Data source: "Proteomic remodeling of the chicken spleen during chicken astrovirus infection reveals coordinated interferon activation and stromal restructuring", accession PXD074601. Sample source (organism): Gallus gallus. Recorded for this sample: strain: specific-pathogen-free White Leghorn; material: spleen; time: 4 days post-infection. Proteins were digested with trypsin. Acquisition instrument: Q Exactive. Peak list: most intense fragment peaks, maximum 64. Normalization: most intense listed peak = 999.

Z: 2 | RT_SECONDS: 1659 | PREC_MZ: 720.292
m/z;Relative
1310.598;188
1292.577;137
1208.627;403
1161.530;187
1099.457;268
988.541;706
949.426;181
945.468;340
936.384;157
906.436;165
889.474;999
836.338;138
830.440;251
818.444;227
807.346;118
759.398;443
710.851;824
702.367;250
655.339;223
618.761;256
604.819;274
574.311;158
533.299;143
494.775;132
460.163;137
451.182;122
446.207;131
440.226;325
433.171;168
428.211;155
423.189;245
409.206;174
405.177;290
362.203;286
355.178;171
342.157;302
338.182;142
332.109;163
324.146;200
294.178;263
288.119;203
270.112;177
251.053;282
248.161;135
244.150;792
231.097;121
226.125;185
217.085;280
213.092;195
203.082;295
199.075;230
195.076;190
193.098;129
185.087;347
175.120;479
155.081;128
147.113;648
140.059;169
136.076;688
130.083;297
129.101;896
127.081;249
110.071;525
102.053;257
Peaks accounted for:
102.053,a1+
129.101,y1-H2O+
147.113,y1+
251.053,a2+
574.311,y5+
702.367,y6+
759.398,y7+
830.440,y8+
945.468,y9+
1161.530,y11+
Proposed sequence: EC(mmts)SEDAGQTTQPK (confidence 0.99)
Explained intensity: 20%; Source protein: KIAA1217 (KIAA1217, A0A8V0XQ45); Protein positions: 1089-1101; Organism: Gallus gallus; Measured neutral mass: 1438.569 Da; Order not fixed by the main ion series: E1-C2, S3-E4, T9-P12
Looks chimeric with: ETGYVAERPSTTK (2+, m/z 719.86): b2+ 231.097, y2+ 248.161, b3+ 288.119, b4+ 451.182, y8+ 889.474, y9+ 988.541, y11+ 1208.627